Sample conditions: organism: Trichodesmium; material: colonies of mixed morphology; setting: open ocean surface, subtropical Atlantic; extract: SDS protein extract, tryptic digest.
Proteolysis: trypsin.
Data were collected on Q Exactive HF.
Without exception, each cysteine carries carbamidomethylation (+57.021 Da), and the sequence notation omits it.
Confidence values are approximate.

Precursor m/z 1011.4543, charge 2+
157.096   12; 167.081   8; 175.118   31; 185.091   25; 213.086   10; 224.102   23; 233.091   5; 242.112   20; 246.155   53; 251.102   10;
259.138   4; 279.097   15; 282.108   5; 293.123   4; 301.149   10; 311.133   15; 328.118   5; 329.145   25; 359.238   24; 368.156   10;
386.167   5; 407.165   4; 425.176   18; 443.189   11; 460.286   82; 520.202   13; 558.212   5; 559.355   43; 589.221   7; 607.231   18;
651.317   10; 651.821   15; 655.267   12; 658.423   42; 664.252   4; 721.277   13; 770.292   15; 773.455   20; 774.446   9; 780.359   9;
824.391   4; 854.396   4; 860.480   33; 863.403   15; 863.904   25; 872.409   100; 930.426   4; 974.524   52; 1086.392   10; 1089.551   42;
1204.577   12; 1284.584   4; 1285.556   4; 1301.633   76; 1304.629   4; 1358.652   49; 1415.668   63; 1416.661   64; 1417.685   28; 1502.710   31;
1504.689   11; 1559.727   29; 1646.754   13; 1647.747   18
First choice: YDPSGSGGPDDNSDVVTIAR
Probability: 0.99
PTMs: none; Mass error: -1.7 ppm; Bonds covered: 18 of 19; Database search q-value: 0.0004; Order not shown by the fragments: Y1-D2
Fragment ions: 872.409 -> y18²⁺ | 460.286 -> y4 | 1301.633 -> y12 | 1416.661 -> y14 isotope | 1415.668 -> y14 | 246.155 -> y2 | 974.524 -> y9 | 1358.652 -> y13 | 559.355 -> y5 | 1089.551 -> y10 | 658.423 -> y6 | 860.480 -> y8 | 1502.710 -> y15 | 175.118 -> y1 | 1559.727 -> y16 | 185.091 -> internal PS | 863.904 -> y18-H2O²⁺ isotope | 329.145 -> internal PSGS | 359.238 -> y3 | 224.102 -> internal PSG-H2O | 242.112 -> internal PSG | 773.455 -> y7 | 1647.747 -> y17 isotope | 607.231 -> b6 | 863.403 -> y18-H2O²⁺ | 651.821 -> y12²⁺ isotope | 279.097 -> b2 | 520.202 -> b5 | 1646.754 -> y17 | 721.277 -> b8 | 157.096 -> internal PS-CO | 1204.577 -> y11 | 443.189 -> internal PSGSGG | 251.102 -> a2 | 651.317 -> y12²⁺ | 213.086 -> internal DP | 780.359 -> y16²⁺ | 167.081 -> internal PS-H2O | 589.221 -> b6-H2O | 386.167 -> internal PSGSG | 664.252 -> b7